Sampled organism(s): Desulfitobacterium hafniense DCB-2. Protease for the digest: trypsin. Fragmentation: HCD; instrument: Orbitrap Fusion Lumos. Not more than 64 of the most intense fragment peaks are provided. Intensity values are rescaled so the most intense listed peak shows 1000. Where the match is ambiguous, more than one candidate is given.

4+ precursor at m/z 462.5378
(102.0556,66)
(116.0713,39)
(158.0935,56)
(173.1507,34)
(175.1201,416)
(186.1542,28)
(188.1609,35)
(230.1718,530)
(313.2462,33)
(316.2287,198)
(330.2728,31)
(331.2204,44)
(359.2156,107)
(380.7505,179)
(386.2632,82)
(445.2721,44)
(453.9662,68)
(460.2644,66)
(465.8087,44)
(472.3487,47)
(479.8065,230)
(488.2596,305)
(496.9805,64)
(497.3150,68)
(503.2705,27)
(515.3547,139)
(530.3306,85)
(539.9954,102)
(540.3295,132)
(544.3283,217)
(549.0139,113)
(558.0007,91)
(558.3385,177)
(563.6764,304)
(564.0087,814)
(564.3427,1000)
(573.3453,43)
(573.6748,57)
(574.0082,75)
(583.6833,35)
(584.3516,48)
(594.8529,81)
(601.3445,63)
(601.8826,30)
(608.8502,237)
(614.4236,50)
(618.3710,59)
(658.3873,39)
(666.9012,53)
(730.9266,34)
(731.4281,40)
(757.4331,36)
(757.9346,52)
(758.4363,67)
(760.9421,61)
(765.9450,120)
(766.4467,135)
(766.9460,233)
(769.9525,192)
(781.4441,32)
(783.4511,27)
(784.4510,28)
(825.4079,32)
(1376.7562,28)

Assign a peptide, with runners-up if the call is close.
#1 [TMT6plex]-EEIK[TMT6plex]EEVK[TMT6plex]R: very high

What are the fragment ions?
E immonium = 102.0556 | y_1-NH3 = 158.0935 | y_1 = 175.1201 | whole tag = 230.1718 | y_3++ = 316.2287 | a_1 = 331.2204 | b_1 = 359.2156 | y_4++ = 380.7505 | y_5++ = 445.2721 | y_7+++ = 453.9662 | a_2 = 460.2644 | b_4++ = 479.8065 | b_2 = 488.2596 | y_8+++ = 496.9805 | y_8+++ isotope = 497.3150 | y_2-NH3 = 515.3547 | b_5++ = 544.3283 | a_3 = 573.3453 | b_3 = 601.3445 | b_6++ = 608.8502 | y_3-NH3 = 614.4236 | b_7++ = 658.3873

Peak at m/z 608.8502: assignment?
m/z 608.8502 is b_6++: the first 6 residues (EEIKEE), charge 2+.

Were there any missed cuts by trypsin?
2: after K4 and K8.